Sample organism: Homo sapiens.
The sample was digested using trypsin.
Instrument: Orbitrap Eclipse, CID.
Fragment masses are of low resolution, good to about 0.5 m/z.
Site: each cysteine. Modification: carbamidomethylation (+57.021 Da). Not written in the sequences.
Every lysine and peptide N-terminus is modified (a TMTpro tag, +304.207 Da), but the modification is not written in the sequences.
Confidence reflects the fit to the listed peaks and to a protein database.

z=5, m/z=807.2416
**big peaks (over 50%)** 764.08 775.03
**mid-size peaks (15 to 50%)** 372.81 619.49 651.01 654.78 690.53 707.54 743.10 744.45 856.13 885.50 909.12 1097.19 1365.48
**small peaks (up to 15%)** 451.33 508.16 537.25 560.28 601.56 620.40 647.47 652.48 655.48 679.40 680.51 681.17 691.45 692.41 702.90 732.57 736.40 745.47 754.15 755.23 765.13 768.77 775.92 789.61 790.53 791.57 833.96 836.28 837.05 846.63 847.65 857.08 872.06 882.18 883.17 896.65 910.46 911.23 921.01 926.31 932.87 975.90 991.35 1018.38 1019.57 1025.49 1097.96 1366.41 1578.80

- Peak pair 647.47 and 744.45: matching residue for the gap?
  A difference of 96.98 is observed; it matches proline (P), residue mass 97.05.

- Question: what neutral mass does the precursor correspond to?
  Taking the proton mass 1.00728 off the m/z and then multiplying by 5 gives 4031.172 Da.

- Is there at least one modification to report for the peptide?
  The answer is no.

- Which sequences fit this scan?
  1. GSMVGPFQEAAFALPVSGMDKPVFTDPPVK | 0.99

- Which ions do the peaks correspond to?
  775.03 y16+++
764.08 b12++
690.53 b11++
372.81 y4++
856.13 b14++
885.50 y19+++
744.45 y4
909.12 y20+++
619.49 b9++
1365.48 b21++
836.28 y18+++
932.87 y21+++
451.33 y1
647.47 y3
679.40 b4
652.48 y9++
736.40 b5
745.47 y4 13C
1018.38 y23+++
926.31 y11++

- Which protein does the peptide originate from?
  Peptidyl-prolyl cis-trans isomerase NIMA-interacting 4 (PIN4, Q9Y237), residues 88 to 117.

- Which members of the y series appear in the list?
  y1, y3, y4, y9, y11, y16, y18, y19, y20, y21 and y23.

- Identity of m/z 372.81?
  At m/z 372.81: y4++, corresponding to the last 4 residues (PPVK), charge 2+.

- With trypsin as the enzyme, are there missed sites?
  Missed cleavages: none.